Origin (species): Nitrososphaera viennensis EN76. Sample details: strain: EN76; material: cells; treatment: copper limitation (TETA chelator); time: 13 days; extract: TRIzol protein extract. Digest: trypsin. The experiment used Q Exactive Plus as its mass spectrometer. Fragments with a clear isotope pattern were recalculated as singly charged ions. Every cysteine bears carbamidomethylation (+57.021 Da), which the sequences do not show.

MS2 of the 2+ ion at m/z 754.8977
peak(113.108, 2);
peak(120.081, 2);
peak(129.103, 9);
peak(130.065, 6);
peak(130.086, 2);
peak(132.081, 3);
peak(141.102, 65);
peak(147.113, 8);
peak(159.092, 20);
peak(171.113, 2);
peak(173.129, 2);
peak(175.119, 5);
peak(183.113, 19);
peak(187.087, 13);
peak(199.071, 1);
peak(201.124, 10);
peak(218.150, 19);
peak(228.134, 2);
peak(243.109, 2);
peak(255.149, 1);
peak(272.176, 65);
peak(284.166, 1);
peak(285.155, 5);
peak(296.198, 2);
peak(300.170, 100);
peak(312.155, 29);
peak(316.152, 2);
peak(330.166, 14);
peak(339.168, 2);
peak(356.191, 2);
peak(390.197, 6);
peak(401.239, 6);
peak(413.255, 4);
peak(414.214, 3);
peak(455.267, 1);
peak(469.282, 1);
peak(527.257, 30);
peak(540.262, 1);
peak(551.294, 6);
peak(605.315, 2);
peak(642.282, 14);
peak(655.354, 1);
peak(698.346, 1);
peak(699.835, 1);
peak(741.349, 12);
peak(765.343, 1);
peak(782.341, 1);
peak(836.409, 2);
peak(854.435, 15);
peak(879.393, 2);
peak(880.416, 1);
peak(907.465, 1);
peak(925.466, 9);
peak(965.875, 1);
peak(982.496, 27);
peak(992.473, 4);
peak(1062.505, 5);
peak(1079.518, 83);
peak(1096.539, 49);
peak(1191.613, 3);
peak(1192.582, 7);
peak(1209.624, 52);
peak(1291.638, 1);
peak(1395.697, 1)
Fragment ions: y1 = 147.113 | y2 = 218.150 | y4 = 390.197 | y5 = 527.257 | y6 = 642.282 | y7 = 741.349 | y8 = 854.435 | y9 = 925.466 | y10 = 982.496 | y11 = 1096.539 | y12 = 1209.624 | y12(2+) = 605.315 | y13 = 1395.697 | y13(2+) = 698.346 | b2 = 300.170 | b3 = 413.255 | b6 = 655.354 | b12 = 1291.638 | y1-H2O = 129.103 | y1-NH3 = 130.086 | y2-NH3 = 201.124 | y3-NH3 = 316.152 | y9-H2O = 907.465 | y11-NH3 = 1079.518 | y11-NH3(2+) = 540.262 | y12-H2O = 1191.613 | y12-NH3 = 1192.582 | b10-H2O(2+) = 551.294 | a2 = 272.176 | int LN = 228.134 | int NGA = 243.109 | int LNG = 285.155 | int LNGA = 356.191 | int WLN = 414.214 | imm(W) = 159.092
Candidate peptides:
- IWLNGALVDHGDAK (0.99)
Mods: none
Formula: C68H105N19O20
Calculated mass: 1507.7783 Da
Species: Nitrososphaera viennensis
Measured neutral mass: 1507.781 Da